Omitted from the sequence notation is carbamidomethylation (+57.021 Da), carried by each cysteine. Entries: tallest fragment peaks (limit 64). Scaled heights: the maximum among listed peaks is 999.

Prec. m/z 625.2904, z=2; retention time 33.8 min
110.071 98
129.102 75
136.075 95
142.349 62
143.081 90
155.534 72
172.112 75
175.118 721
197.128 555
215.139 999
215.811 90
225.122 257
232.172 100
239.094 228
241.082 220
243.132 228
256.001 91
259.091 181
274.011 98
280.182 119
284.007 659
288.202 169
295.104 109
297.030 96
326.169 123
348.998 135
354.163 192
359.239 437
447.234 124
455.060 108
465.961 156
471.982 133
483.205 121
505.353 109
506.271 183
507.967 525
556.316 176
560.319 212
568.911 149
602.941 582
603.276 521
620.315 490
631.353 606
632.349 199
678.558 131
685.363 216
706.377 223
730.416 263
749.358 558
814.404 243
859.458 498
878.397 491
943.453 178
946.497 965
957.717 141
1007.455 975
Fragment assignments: y1+ +R at 175.118 | y2+ +L at 288.202 | y3+ +A at 359.239 | y4+ +M[Oxidation] at 506.271 | y5+ +N at 620.315 | y6+ +E at 749.358 | y7+ +E at 878.397 | b2+ +EL at 243.132 | y5-CH4SO+ at 556.316 | y6-CH4SO+ at 685.363 | y7-CH4SO+ at 814.404 | b2-H2O+ at 225.122 | b3-H2O+ at 354.163 | b4-H2O+ at 483.205 | a2+ at 215.139
Sequence: ELEEENM[Oxidation]ALR, probability 99%
Mods: oxidation on M7
Theoretical neutral mass: 1248.5656 Da
Mass error: +0.5 ppm
Backbone bonds with an ion: 8 of 9
Source protein: Trafficking kinesin-binding protein 2 (TRAK2, O60296)
Residues: 219-228
Protein's organism: Homo sapiens

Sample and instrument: The origin of the sample is Homo sapiens. The peptides result from digestion with trypsin. Fragmentation type: HCD.